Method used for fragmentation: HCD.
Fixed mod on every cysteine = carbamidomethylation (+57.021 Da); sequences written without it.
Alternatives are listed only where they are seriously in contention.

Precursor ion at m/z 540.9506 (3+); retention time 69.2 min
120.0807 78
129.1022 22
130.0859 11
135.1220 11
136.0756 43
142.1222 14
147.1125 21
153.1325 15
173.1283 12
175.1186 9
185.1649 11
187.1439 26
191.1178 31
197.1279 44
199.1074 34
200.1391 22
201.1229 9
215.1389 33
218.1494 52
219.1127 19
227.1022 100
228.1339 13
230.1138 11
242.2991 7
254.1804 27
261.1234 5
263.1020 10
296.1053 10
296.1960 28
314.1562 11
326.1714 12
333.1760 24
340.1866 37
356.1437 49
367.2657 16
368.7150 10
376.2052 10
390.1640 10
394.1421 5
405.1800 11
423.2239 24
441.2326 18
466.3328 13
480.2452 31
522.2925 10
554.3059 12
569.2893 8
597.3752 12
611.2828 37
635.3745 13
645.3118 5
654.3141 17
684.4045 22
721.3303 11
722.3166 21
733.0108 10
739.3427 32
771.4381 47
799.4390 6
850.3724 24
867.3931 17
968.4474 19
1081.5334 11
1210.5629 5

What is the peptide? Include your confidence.
LTVPELTQQMFDAK
Match confidence: secure
Alternative assignments: none close

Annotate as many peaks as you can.
immonium F = 120.0807, y1-H2O = 129.1022, y1-NH3 = 130.0859, y1 = 147.1125, a2 = 187.1439, b2-H2O = 197.1279, int(PE-CO) = 199.1074, y2-H2O = 200.1391, y2-NH3 = 201.1229, b2 = 215.1389, y2 = 218.1494, int(PE) = 227.1022, int(TQ) = 230.1138, int(FD) = 263.1020, b3-H2O = 296.1960, int(VPE) = 326.1714, y3 = 333.1760, int(PEL) = 340.1866, int(MFD) = 394.1421, int(PELT) = 441.2326, y4 = 480.2452, b5-H2O = 522.2925, int(PELTQ) = 569.2893, y5 = 611.2828, b6-H2O = 635.3745, y11-H2O(2+) = 645.3118, y11(2+) = 654.3141, y6-H2O = 721.3303, y6-NH3 = 722.3166, y6 = 739.3427, y7-NH3 = 850.3724, y7 = 867.3931, y8 = 968.4474, y9 = 1081.5334, y10 = 1210.5629

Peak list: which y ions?
y1, y2, y3, y4, y5, y6, y7, y8, y9, y10 and y11.

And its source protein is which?
Tubulin beta-3 chain (TUBB3, Q13509), residues 284 to 297 (not unique: other genes encoding it, 2).

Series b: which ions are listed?
b2.

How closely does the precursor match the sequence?
We calculate m/z 540.9482, so the error is +4.4 ppm.